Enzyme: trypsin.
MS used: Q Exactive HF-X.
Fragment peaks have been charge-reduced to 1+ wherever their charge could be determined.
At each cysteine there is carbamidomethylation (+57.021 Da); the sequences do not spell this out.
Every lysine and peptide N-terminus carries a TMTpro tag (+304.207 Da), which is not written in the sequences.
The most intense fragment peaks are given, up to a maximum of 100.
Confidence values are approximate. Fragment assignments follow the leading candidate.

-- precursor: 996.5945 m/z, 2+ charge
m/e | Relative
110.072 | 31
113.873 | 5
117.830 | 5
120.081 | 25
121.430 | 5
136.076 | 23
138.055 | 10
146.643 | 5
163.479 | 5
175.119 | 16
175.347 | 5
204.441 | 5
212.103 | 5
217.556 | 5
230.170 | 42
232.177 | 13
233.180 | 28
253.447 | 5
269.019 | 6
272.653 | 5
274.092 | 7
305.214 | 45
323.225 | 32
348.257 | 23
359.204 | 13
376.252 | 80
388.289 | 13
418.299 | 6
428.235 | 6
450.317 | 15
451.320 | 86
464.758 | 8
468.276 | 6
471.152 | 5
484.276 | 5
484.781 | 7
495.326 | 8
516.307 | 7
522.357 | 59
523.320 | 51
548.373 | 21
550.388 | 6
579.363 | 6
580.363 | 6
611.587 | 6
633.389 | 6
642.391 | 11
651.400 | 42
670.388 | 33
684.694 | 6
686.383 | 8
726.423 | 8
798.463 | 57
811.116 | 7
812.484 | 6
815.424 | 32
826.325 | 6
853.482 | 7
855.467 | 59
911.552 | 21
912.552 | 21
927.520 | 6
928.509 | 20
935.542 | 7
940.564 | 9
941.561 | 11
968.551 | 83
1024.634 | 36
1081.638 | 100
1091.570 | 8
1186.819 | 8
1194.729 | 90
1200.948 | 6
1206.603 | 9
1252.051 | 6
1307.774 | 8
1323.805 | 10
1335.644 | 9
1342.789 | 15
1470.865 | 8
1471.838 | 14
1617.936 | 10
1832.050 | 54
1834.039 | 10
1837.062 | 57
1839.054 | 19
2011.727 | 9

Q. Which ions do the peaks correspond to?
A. imm. F at 120.081, cleaved tag at 305.214, a1 at 348.257, b1 at 376.252, y1 at 451.320, a2 at 495.326, y2 at 522.357, b2 at 523.320, y3-18 at 633.389, a3 at 642.391, y3 at 651.400, b3 at 670.388, b5 at 855.467, y5 at 911.552, y5+i at 912.552, a6 at 940.564, b6 at 968.551, y6 at 1024.634, b7 at 1081.638, b8 at 1194.729

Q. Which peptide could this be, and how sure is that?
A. AFFQGLLLFEAK (confidence 99%)

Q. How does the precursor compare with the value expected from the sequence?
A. Since the calculated m/z is 996.5943, the error works out to +0.2 ppm.

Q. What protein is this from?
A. Proteasome adapter and scaffold protein ECM29 isoform X1 (ECPAS, A0A9F2KW61), residues 1754 to 1765.

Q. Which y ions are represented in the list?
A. y1, y2, y3, y5 and y6.